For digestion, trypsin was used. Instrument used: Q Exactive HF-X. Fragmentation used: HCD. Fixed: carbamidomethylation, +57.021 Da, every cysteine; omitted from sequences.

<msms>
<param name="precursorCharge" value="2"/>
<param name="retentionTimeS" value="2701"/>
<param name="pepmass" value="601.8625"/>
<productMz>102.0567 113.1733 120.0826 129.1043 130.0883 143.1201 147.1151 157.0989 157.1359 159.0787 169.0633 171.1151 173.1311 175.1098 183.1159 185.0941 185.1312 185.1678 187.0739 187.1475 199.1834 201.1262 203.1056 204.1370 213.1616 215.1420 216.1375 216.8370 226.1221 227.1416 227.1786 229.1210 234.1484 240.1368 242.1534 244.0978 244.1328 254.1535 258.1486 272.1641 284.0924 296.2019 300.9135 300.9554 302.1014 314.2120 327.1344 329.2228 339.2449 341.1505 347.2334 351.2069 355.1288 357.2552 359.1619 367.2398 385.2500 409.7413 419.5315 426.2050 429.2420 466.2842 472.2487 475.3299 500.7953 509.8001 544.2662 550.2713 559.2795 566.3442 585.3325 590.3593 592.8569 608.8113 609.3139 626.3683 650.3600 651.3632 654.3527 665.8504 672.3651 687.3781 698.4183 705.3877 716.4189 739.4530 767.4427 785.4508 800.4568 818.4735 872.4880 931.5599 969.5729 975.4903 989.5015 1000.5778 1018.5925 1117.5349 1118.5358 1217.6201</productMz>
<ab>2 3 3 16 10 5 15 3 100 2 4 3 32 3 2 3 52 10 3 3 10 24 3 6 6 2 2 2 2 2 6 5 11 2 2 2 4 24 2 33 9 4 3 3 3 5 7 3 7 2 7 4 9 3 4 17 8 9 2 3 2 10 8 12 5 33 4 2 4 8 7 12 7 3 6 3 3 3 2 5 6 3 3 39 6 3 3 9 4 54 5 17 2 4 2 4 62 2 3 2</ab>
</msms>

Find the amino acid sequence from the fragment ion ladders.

With a charge of 2+, the precursor at m/z 601.8625 amounts to 1201.710 Da as a neutral molecule.

y ladder, starting at 19.018 for water plus a proton, read from the C-terminus:
y1 147.1151: +128.0973 = K
y2 234.1484: +87.0333 = S
y3 347.2334: +113.0850 = L/I
y4 475.3299: +128.0965 = K
y5 590.3593: +115.0294 = D
y6 705.3877: +115.0284 = D
y7 818.4735: +113.0858 = L/I
y8 931.5599: +113.0864 = L/I
y9 1018.5925: +87.0326 = S
Last y ion to MH+: 184.13 = perhaps A + L/I (order unknown)

b ions: N-terminus first, starting mass one proton (1.007):
b2 185.1312: +184.1239 = perhaps A + L/I (order unknown)
b3 272.1641: +87.0329 = S
b4 385.2500: +113.0859 = L/I
b ion 969.5729: +584.3229 = an open gap
Gap from the last b ion to MH+ - H2O: 215.13 = perhaps K + S (order unknown)

Sequence with mass gaps: [184.1239 Da]SLLDDKLSK. Read L as L or I.

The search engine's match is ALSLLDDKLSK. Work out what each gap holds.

Gap 184.1239 -> AL (184.121)
The whole peptide comes to 1201.692 Da, against 1201.710 measured.

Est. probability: 0.99
Fragment assignments: 129.1043 y1-H2O | 130.0883 y1-NH3 | 147.1151 y1 | 157.1359 a2 | 173.1311 internal LS-CO | 183.1159 internal LS-H2O | 185.1312 b2 | 199.1834 internal LL-CO | 201.1262 internal LS | 216.1375 y2-H2O | 227.1786 internal LL | 229.1210 internal LD | 234.1484 y2 | 244.1328 internal DK | 254.1535 b3-H2O | 272.1641 b3 | 296.2019 internal LSL-H2O | 314.2120 internal LSL | 329.2228 y3-H2O | 347.2334 y3 | 357.2552 a4 | 359.1619 internal DDK | 367.2398 b4-H2O | 385.2500 b4 | 409.7413 y7++ | 429.2420 internal SLLD | 466.2842 y8++ | 472.2487 internal LDDK | 475.3299 y4 | 500.7953 y9-H2O++ | 509.8001 y9++ | 566.3442 y10++ | 590.3593 y5 | 592.8569 prec-H2O++ | 687.3781 y6-H2O | 705.3877 y6 | 800.4568 y7-H2O | 818.4735 y7 | 931.5599 y8 | 969.5729 b9 | 1000.5778 y9-H2O | 1018.5925 y9